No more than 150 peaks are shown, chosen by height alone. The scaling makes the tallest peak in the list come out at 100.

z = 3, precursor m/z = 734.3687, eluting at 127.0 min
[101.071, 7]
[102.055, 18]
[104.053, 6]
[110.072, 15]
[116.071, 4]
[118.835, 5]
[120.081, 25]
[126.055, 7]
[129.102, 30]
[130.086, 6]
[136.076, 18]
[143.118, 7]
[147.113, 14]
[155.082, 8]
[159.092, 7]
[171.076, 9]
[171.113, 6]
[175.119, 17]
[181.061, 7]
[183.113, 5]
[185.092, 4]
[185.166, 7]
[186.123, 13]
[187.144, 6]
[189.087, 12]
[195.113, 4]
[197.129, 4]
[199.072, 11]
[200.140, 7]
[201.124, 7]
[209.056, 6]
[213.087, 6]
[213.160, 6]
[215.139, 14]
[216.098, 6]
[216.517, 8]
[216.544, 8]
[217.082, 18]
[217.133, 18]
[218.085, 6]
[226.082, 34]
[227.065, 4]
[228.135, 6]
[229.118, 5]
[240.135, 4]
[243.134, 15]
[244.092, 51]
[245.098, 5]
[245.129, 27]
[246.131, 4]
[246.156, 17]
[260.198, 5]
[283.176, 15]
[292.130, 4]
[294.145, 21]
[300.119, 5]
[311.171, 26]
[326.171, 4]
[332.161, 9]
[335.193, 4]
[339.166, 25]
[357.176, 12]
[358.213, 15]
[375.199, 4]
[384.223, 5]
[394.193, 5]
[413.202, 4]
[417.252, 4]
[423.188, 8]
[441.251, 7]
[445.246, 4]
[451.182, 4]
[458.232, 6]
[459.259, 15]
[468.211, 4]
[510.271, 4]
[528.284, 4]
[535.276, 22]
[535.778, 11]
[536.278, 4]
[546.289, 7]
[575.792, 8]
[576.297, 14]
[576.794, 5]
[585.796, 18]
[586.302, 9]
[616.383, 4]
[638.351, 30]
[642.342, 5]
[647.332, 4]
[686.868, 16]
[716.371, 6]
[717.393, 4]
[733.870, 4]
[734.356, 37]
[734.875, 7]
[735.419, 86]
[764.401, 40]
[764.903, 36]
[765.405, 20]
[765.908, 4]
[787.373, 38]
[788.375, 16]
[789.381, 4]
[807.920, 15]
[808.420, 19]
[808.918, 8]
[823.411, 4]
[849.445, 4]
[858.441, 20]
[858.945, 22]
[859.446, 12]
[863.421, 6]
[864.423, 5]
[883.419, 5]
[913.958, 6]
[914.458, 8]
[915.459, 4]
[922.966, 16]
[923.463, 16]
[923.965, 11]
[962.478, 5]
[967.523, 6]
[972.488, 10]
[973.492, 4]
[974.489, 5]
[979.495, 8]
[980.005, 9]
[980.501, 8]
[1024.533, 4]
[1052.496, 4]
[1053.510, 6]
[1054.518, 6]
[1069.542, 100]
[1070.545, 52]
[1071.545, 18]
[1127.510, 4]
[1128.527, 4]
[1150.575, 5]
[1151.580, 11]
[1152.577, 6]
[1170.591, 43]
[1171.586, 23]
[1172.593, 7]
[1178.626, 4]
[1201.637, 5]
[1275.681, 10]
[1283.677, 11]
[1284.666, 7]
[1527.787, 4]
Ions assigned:
m/z 102.055: a1
m/z 120.081: Imm-F
m/z 155.082: int(PG)
m/z 159.092: Imm-W
m/z 171.076: int(TS-H2O)
m/z 175.119: y1
m/z 185.092: int(SP)
m/z 186.123: int(GK)
m/z 187.144: int(IT-CO)
m/z 189.087: int(TS)
m/z 197.129: int(IT-H2O)
m/z 200.140: int(NL-CO)
m/z 215.139: int(IT)
m/z 216.098: a2
m/z 217.133: int(PF-CO)
m/z 226.082: b2-H2O
m/z 227.065: b2-NH3
m/z 228.135: int(NL)
m/z 243.134: int(LE)
m/z 244.092: b2
m/z 245.098: b2 isotope
m/z 245.129: int(PF)
m/z 246.131: int(PF) isotope
m/z 246.156: y2
m/z 283.176: int(PGK)
m/z 332.161: int(SPF)
m/z 339.166: b3-H2O
m/z 357.176: b3
m/z 358.213: int(PFI)
m/z 375.199: y3
m/z 384.223: int(TPGK)
m/z 394.193: y6++
m/z 445.246: int(SPFI)
m/z 458.232: y7++
m/z 459.259: int(PFIT)
m/z 468.211: b4-H2O
m/z 535.276: y9++
m/z 535.778: y9++ isotope
m/z 536.278: y9++ 2nd isotope
m/z 585.796: y10++
m/z 586.302: y10++ isotope
m/z 642.342: y11++
m/z 764.401: y13++
m/z 764.903: y13++ isotope
m/z 765.405: y13++ 2nd isotope
m/z 765.908: y13++ 3rd isotope
m/z 787.373: y6
m/z 788.375: y6 isotope
m/z 789.381: y6 2nd isotope
m/z 807.920: y14++
m/z 808.420: y14++ isotope
m/z 808.918: y14++ 2nd isotope
m/z 858.441: y15++
m/z 858.945: y15++ isotope
m/z 859.446: y15++ 2nd isotope
m/z 913.958: b16++
m/z 914.458: y16-NH3++
m/z 922.966: y16++
m/z 923.463: y16++ isotope
m/z 923.965: y16++ 2nd isotope
m/z 972.488: y8
m/z 973.492: y8 isotope
m/z 974.489: y8 2nd isotope
m/z 979.495: y17++
m/z 980.005: y17++ isotope
m/z 980.501: y17++ 2nd isotope
m/z 1069.542: y9
m/z 1070.545: y9 isotope
m/z 1071.545: y9 2nd isotope
m/z 1170.591: y10
m/z 1171.586: y10 isotope
m/z 1172.593: y10 2nd isotope
m/z 1283.677: y11
m/z 1527.787: y13
ID: ENLETSPFITPGKPWEEAR, probability 99%
Intensity explained: 62%
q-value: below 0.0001
Protein match: Rho GTPase-activating protein 35 (ARHGAP35, Q9NRY4)
Residues: 438-456
Measured neutral mass: 2200.084 Da
Residues whose order the peaks leave open: E1-N2, P7-F8, P14-E16

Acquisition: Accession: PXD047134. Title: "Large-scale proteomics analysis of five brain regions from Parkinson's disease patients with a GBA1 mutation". The sample originates from Homo sapiens. Sample conditions: material: brain tissue; clinical group: idiopathic Parkinson's disease. The digesting enzyme was trypsin. Fragmentation by HCD; spectra measured on Q Exactive HF.